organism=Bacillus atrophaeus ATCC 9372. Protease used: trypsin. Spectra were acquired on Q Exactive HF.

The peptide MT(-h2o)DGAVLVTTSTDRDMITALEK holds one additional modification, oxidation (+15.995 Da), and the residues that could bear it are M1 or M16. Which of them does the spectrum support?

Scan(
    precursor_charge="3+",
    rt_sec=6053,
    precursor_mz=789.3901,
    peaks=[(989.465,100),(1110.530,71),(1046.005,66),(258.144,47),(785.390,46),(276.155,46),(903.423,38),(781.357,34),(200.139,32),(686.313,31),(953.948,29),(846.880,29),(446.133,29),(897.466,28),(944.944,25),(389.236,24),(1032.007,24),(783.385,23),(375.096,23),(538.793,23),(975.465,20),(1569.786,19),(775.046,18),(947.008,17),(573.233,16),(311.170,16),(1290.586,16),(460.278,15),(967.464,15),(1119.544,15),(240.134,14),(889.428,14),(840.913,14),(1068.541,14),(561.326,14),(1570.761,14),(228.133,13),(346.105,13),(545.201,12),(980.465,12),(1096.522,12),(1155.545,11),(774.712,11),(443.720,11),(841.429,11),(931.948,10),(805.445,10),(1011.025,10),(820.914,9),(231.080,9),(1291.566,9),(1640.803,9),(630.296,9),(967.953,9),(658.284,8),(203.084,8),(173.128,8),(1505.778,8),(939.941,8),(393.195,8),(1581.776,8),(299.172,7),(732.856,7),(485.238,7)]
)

Assigned site M1: M(ox)T(-h2o)DGAVLVTTSTDRDMITALEK. Ion(s) b7 at 686.313, b15^2 at 781.357 and b8 at 785.390: match for M1, no match for M16.

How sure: 85%
Assignments:
989.465	b19^2
1110.530	b21^2
1046.005	b20^2
258.144	y2-H2O
785.390	b8
276.155	y2
903.423	b17^2
781.357	b15^2
686.313	b7
953.948	b18^2
846.880	b16^2
897.466	y16^2
944.944	b18-H2O^2
389.236	y3
783.385	p-H2O^3
538.793	y9^2
947.008	y17^2
573.233	b6
1290.586	b13
460.278	y4
840.913	y15^2
1068.541	y20^2
561.326	y5
228.133	internal GAV
346.105	b3
980.465	b19-H2O^2
805.445	y7
1011.025	y19^2
231.080	b2
203.084	a2
1581.776	y14